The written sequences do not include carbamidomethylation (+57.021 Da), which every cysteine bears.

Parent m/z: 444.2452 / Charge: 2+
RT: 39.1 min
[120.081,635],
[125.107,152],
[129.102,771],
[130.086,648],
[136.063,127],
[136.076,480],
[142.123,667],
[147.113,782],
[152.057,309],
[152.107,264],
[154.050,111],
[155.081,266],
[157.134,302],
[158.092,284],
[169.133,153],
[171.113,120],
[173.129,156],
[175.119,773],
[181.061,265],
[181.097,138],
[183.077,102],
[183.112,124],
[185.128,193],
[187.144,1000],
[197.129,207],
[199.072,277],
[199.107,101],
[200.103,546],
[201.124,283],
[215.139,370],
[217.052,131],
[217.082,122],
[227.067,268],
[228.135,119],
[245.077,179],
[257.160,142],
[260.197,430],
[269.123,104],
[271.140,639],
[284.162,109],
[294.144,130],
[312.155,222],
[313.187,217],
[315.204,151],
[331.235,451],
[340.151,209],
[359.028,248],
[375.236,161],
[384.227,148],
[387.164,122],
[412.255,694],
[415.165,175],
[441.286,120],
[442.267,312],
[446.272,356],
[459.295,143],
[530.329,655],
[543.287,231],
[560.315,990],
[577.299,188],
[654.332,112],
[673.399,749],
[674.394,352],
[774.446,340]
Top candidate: EDIAQALK
Probability correct: 0.99
PTMs: none
Formula: C38H66N10O14
Calculated mass: 886.4760 Da
Precursor error: -0.2 ppm
Matched intensity: 30%
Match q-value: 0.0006
Organism: Proteus mirabilis
Order not shown by the fragments: E1-D2
Ion assignments: 129.102 y1-H2O; 130.086 y1-NH3; 147.113 y1; 217.082 a2; 227.067 b2-H2O; 245.077 b2; 260.197 y2; 271.140 internal AQA; 313.187 internal IAQ; 331.235 y3; 340.151 b3-H2O; 384.227 internal IAQA; 441.286 y4-H2O; 442.267 y4-NH3; 459.295 y4; 530.329 y5
Looks chimeric with: LTINATVR, 2+, precursor 444.27. Ions: 175.119 y1; 215.139 b2; 375.236 y3; 446.272 y4; 560.315 y5; 673.399 y6; 774.446 y7

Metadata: The study covers Candida albicans and Proteus mirabilis HI4320. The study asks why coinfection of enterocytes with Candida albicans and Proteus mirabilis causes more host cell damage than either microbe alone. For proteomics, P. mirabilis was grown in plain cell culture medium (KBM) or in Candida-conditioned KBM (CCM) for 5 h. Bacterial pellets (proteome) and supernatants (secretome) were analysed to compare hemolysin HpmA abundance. Recorded for this sample: strain: HI4320; medium: KBM cell culture medium; treatment: none (unconditioned medium); time: 5 h. Digestion protease: trypsin. The instrument was Q Exactive HF.